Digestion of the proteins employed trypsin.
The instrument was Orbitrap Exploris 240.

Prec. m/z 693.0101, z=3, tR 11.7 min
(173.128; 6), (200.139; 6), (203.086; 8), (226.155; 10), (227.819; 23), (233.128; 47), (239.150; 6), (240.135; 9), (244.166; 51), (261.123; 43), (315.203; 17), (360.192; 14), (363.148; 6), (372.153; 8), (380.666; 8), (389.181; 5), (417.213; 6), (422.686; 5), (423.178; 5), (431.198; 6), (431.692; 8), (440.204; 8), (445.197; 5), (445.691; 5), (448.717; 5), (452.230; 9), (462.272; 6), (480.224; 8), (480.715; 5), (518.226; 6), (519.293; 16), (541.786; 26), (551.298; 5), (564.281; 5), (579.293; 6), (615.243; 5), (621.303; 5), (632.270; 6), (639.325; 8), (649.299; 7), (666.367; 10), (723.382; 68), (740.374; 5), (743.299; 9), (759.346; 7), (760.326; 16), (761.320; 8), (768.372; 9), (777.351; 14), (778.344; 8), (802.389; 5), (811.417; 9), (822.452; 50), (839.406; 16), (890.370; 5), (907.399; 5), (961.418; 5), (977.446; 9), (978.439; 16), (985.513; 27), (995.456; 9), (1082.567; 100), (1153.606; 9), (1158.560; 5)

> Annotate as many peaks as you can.
244.166 -> y2+ +PK, 315.203 -> y3+ +A, 462.272 -> y4+ +F, 519.293 -> y5+ +G, 666.367 -> y6+ +F, 723.382 -> y7+ +G, 822.452 -> y8+ +V, 985.513 -> y9+ +Y, 1082.567 -> y10+ +P, 541.786 -> y10++, 1153.606 -> y11+ +A, 649.299 -> b5+, 777.351 -> b6+ +Q, 389.181 -> b6++, 995.456 -> b8+ +FA, 226.155 -> y2-H2O+, 239.150 -> b2-H2O+, 240.135 -> b2-NH3+, 518.226 -> b4-NH3+, 632.270 -> b5-NH3+, 759.346 -> b6-H2O+, 760.326 -> b6-NH3+, 380.666 -> b6-NH3++, 907.399 -> b7-NH3+, 977.446 -> b8-H2O+, 978.439 -> b8-NH3+, 621.303 -> a5+, 233.128 -> PY-CO internal, 261.123 -> PY internal, 360.192 -> PYV internal, 417.213 -> PYVG internal, 564.281 -> PYVGF internal

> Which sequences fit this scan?
#1 QKYDNQFAPYVGFGFAPK	secure, 99%